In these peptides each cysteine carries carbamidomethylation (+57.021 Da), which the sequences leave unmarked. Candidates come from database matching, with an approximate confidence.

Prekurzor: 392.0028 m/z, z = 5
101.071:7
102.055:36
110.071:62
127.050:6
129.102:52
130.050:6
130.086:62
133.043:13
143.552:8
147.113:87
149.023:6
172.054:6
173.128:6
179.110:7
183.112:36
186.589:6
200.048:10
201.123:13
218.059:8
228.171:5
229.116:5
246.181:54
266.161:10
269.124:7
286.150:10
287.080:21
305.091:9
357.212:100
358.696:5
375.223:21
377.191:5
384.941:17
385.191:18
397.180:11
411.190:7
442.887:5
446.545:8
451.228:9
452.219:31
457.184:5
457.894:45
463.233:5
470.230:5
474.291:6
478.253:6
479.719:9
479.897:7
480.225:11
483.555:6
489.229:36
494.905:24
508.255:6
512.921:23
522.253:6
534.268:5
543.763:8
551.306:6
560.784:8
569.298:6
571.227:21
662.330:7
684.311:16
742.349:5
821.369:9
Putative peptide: no peptide assigned

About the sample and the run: The biological material was derived from Homo sapiens. Conditions of this sample: material: recombinant tau 0N4R protein; genotype: wild type tau; treatment: PKA then SAPK4 phosphorylation. Digestion of the proteins employed trypsin. Analysis was carried out on Q Exactive.